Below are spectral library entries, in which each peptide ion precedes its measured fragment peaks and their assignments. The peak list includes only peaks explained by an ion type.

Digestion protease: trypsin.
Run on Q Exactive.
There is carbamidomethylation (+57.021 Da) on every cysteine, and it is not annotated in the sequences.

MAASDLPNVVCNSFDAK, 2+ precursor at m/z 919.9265
175.090 [81] = a2,
203.085 [148] = b2,
212.103 [48] = int PN,
218.150 [45] = y2,
274.122 [85] = b3,
311.172 [61] = int PNV,
333.179 [35] = y3,
345.141 [62] = int AASD,
387.190 [38] = int ASDL,
410.240 [30] = int PNVV,
458.170 [79] = b5-H2O,
476.182 [169] = b5,
480.246 [34] = y4,
561.271 [85] = a6,
567.279 [42] = y5,
571.256 [67] = b6-H2O,
589.266 [108] = b6,
625.796 [105] = y11²⁺,
681.321 [72] = y6,
841.352 [206] = y7,
899.430 [32] = b9,
940.422 [223] = y8,
1039.490 [62] = y9,
1153.534 [63] = y10,
1233.566 [66] = y11-NH3,
1250.586 [999] = y11,
1363.669 [82] = y12,
1478.697 [60] = y13,
1565.729 [49] = y14
Confidence: 0.99

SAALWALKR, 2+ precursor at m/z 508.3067
86.097 [624] = Imm-L/I,
131.082 [326] = a2,
159.077 [531] = b2,
159.092 [191] = Imm-W,
175.119 [286] = y1,
230.114 [872] = b3,
337.211 [171] = y5²⁺,
343.199 [140] = b4,
393.754 [119] = y6²⁺,
416.296 [58] = y3,
429.272 [305] = y7²⁺,
464.794 [59] = y8²⁺,
487.336 [524] = y4,
673.415 [999] = y5,
786.500 [285] = y6,
857.539 [208] = y7
Confidence: 0.99

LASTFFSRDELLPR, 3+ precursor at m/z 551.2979
120.081 [177] = Imm-F,
157.134 [287] = a2,
175.119 [66] = y1,
185.129 [240] = b2,
255.145 [53] = y2-NH3,
498.338 [45] = y4,
566.810 [159] = y9²⁺,
627.384 [53] = y5,
640.343 [216] = y10²⁺,
690.867 [145] = b12²⁺,
725.381 [46] = y6-NH3,
725.873 [52] = y12-NH3²⁺,
734.385 [999] = y12²⁺,
760.899 [52] = y13-H2O²⁺,
769.903 [469] = y13²⁺,
968.518 [47] = y8-NH3
Confidence: 0.99

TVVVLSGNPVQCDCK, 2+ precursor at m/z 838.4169
173.128 [376] = a2,
201.124 [877] = b2,
300.192 [999] = b3,
399.261 [475] = b4,
582.204 [181] = y4,
710.261 [154] = y5,
906.383 [883] = y7,
1077.443 [443] = y9,
1164.475 [659] = y10,
1165.479 [659] = y10 isotope,
1277.567 [604] = y11
Confidence: 0.90

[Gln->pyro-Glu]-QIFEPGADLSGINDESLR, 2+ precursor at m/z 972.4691
155.082 [53] = int PG,
175.120 [60] = y1,
226.119 [94] = int PGA,
277.119 [254] = int FE,
341.146 [344] = int PGAD,
372.193 [179] = b3,
375.238 [72] = y3,
431.193 [17] = int FEPG,
454.230 [128] = int PGADL,
501.236 [76] = b4,
504.277 [98] = y4,
541.264 [60] = int PGADLS,
619.306 [60] = y5,
655.312 [21] = b6,
713.355 [89] = y14-H2O²⁺,
722.359 [999] = y14²⁺,
733.349 [223] = y6,
846.430 [49] = y7,
903.454 [316] = y8,
990.487 [441] = y9,
1103.572 [212] = y10,
1218.601 [267] = y11,
1289.643 [71] = y12,
1346.659 [107] = y13,
1425.691 [54] = y14-H2O,
1443.712 [548] = y14
Confidence: 0.99